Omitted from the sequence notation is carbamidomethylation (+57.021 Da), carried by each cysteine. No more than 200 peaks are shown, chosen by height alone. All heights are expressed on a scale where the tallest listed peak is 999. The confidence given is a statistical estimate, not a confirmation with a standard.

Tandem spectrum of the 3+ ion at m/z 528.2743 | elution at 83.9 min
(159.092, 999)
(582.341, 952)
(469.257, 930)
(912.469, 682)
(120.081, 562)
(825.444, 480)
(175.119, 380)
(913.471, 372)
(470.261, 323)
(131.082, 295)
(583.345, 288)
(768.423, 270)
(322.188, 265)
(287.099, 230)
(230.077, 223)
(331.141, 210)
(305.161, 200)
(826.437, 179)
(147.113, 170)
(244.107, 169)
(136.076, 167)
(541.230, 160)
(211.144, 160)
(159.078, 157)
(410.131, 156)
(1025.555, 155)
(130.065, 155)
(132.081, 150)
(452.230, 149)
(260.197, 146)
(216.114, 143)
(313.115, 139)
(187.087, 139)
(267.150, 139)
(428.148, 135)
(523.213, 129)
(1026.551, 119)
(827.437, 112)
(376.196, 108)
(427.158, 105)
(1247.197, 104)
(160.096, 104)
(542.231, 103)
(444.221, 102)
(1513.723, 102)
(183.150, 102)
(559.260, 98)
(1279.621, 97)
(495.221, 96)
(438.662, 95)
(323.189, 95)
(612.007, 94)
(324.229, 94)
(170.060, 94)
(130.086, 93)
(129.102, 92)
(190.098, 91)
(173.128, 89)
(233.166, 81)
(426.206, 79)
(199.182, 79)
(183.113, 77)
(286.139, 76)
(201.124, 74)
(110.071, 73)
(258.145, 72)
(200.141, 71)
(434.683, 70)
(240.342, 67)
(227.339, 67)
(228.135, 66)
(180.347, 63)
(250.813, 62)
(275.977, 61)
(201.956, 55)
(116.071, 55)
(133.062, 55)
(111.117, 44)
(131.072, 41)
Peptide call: SANDGLISGWLFFR
Match confidence: 99%
Mods: none
Mass error: +4.5 ppm
Residues the ladder does not order: S1-A2, N3-L6
Peak labels: 175.119 = y1 | 322.188 = y2 | 469.257 = y3 | 582.341 = y4 | 768.423 = y5 | 825.444 = y6 | 912.469 = y7 | 1025.555 = y8 | 159.078 = b2 | 305.161 = y2-NH3 | 452.230 = y3-NH3 | 376.196 = y5-NH3²⁺ | 427.158 = b5-H2O | 428.148 = b5-NH3 | 541.230 = b6-NH3 | 131.082 = a2 | 173.128 = internal IS-CO | 183.113 = internal IS-H2O | 201.124 = internal IS | 216.114 = internal GW-CO | 230.077 = internal ND | 244.107 = internal GW | 258.145 = internal ISG | 286.139 = internal DGL | 287.099 = internal NDG | 331.141 = internal SGW | 120.081 = imm F | 159.092 = imm W | 160.096 = imm W 13C | 323.189 = y2 13C | 470.261 = y3 13C | 542.231 = b6-NH3 13C | 583.345 = y4 13C | 913.471 = y7 13C | 1026.551 = y8 13C

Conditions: Apparently 1 µg total protein injected on a Q Exactive with a 12 cm column at room temperature; acetic acid may have been used in extraction. Protease for the digest: trypsin. Precursor fragmentation: HCD.